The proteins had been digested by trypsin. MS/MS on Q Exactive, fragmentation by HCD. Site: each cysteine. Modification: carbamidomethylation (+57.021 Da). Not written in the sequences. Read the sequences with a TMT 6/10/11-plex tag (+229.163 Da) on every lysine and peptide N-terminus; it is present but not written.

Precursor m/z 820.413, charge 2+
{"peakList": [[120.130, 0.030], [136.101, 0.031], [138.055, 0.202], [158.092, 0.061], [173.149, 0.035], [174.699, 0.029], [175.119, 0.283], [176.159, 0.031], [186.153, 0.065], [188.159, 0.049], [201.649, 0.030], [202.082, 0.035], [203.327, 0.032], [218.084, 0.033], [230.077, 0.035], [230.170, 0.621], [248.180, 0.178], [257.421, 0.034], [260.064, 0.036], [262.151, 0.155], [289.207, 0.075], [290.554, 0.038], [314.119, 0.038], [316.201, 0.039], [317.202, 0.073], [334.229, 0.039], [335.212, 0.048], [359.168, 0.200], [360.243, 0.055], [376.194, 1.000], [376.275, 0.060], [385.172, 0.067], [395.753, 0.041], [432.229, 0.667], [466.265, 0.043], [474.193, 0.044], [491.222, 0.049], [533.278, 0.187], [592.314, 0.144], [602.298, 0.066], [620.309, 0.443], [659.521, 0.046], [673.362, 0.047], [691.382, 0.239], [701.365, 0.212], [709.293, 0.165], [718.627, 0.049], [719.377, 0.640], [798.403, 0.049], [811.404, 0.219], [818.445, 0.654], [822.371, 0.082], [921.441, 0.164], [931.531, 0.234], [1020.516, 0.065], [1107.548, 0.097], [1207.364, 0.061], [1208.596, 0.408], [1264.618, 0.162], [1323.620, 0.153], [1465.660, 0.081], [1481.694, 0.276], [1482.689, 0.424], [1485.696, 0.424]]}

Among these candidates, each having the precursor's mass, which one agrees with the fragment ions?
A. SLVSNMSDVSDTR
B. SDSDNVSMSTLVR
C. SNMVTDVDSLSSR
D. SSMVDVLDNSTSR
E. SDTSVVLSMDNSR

SDTSVVLSMDNSR, option E.

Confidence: high
Peak identities:
* 158.092 = y1-NH3
* 175.119 = y1
* 202.082 = int NS
* 230.077 = int DN
* 230.170 = intact tag
* 262.151 = y2
* 289.207 = a1
* 317.202 = b1
* 359.168 = y3-NH3
* 376.194 = y3
* 432.229 = b2
* 474.193 = y4-NH3
* 491.222 = y4
* 533.278 = b3
* 592.314 = a4
* 602.298 = b4-H2O
* 620.309 = b4
* 691.382 = a5
* 701.365 = b5-H2O
* 709.293 = y6
* 719.377 = b5
* 811.404 = prec-H2O++
* 818.445 = b6
* 822.371 = y7
* 921.441 = y8
* 931.531 = b7
* 1020.516 = y9
* 1107.548 = y10
* 1208.596 = y11
* 1264.618 = b10
* 1323.620 = y12